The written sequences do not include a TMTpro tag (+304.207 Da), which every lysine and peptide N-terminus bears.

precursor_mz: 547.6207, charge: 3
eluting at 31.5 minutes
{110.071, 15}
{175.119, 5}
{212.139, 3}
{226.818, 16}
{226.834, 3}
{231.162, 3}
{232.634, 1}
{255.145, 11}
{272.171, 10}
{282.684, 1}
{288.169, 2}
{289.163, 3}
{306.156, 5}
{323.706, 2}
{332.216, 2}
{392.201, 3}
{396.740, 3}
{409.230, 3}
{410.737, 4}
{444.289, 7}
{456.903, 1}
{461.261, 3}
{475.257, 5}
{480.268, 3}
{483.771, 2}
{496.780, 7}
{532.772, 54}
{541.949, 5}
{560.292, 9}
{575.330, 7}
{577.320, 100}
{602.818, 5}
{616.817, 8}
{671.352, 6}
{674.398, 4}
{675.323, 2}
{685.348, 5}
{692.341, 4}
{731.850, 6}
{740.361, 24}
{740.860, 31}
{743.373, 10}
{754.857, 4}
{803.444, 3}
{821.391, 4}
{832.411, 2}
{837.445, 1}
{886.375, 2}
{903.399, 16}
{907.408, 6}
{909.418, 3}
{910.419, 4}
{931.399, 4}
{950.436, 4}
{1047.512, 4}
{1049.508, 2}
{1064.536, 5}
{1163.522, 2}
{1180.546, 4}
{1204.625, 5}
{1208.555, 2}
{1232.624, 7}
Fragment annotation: H immonium = 110.071 | y1 = 175.119 | b1 2+ = 231.162 | y2-NH3 = 255.145 | y2 = 272.171 | b2-NH3 2+ = 288.169 | y5 2+ = 289.163 | internal PAH = 306.156 | y3-NH3 = 392.201 | y3 = 409.230 | b4 2+ = 410.737 | b5 2+ = 475.257 | y4 = 480.268 | b6 2+ = 532.772 | p-NH3 3+ = 541.949 | y5-NH3 = 560.292 | b2-NH3 = 575.330 | y5 = 577.320 | b8 2+ = 616.817 | b3-NH3 = 674.398 | y6-NH3 = 675.323 | b9 2+ = 685.348 | y6 = 692.341 | b4-NH3 = 803.444 | y7 = 821.391 | y8 = 950.436 | b6-NH3 = 1047.512 | y9 = 1049.508 | b6 = 1064.536 | y10-NH3 = 1163.522 | y10 = 1180.546 | a8 = 1204.625 | b8 = 1232.624
Sequences that fit: {"RMVEEDPAHPR": "99%"}
Elemental formula: C63[13C]7H114N20[15N]2O21S | Monoisotopic mass: 1639.8425 Da | Backbone bonds with an ion: 10 of 10 | Neutral mass: 1639.840 Da | Order taken from the database: none

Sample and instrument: Protease for the digest: trypsin. The mass spectrometer used for acquisition was Orbitrap Fusion Lumos.